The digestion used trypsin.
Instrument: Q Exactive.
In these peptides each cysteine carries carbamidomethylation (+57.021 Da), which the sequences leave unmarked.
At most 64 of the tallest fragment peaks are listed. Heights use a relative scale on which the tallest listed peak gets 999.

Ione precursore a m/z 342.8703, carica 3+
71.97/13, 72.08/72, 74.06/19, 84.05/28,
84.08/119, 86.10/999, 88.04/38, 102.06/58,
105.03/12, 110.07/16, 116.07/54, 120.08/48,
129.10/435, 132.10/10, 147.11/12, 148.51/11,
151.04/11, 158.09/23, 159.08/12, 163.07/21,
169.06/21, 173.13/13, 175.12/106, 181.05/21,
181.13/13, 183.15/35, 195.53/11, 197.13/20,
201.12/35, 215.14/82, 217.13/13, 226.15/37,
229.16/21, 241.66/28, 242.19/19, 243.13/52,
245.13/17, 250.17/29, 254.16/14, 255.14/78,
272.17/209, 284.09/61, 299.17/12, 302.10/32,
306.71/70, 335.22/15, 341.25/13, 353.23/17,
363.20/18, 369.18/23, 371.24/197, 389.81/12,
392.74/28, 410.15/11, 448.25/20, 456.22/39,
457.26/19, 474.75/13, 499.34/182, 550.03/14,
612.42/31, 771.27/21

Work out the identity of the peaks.
imm V = 72.08; imm E-H2O = 84.05; imm K-NH3 = 84.08; imm L/I = 86.10; imm D = 88.04; imm E = 102.06; y1-NH3 = 158.09; y1 = 175.12; int(VP) = 197.13; a2 = 215.14; y4-NH3++ = 241.66; int(IK) = 242.19; b2 = 243.13; y4++ = 250.17; y2-H2O = 254.16; y2-NH3 = 255.14; y2 = 272.17; int(EGD-H2O) = 284.09; int(EGD) = 302.10; y5++ = 306.71; int(IKV) = 341.25; y3-H2O = 353.23; y3 = 371.24; y7++ = 392.74; y8-H2O++ = 448.25; y8++ = 457.26; y4 = 499.34; y5 = 612.42

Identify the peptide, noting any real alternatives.
LEGDIKVPR
Match confidence: 99%
Alternative assignments: none

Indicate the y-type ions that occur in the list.
y1, y2, y3, y4, y5, y7 and y8.

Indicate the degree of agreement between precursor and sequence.
Theory gives m/z 342.8696; the error is then +2.1 ppm.